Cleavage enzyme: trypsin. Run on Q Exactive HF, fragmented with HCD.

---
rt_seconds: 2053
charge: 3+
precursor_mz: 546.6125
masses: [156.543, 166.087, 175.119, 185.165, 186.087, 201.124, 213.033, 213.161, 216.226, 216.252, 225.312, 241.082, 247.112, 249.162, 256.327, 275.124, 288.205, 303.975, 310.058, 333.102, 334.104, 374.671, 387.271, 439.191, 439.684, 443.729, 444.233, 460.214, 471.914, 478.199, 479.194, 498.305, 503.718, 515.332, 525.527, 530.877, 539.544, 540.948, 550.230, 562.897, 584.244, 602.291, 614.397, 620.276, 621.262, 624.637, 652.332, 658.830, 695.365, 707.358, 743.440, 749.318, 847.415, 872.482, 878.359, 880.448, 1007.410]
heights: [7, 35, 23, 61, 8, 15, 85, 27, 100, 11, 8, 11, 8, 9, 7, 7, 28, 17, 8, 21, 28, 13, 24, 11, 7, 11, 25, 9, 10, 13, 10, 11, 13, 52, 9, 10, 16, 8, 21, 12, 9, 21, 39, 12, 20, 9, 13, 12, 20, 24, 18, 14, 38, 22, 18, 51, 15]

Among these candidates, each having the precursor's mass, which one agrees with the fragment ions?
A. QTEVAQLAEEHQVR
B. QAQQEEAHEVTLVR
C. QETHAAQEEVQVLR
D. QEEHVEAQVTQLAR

Chosen: C (QETHAAQEEVQVLR).

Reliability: near certain, 99%
Peak labels:
ion	m/z
y1	175.119
y2	288.205
y3	387.271
y4	515.332
y5	614.397
y6	743.440
y7	872.482
y4-17	498.305
b2-17	241.082
b4-18	478.199
b5-17	550.230
b5-18^2+	275.124
b6-18	620.276
b6-17	621.262
b7-17	749.318
b7-18^2+	374.671
b8-17	878.359
b8-18^2+	439.191
b8-17^2+	439.684
b9-17	1007.410
b9-18^2+	503.718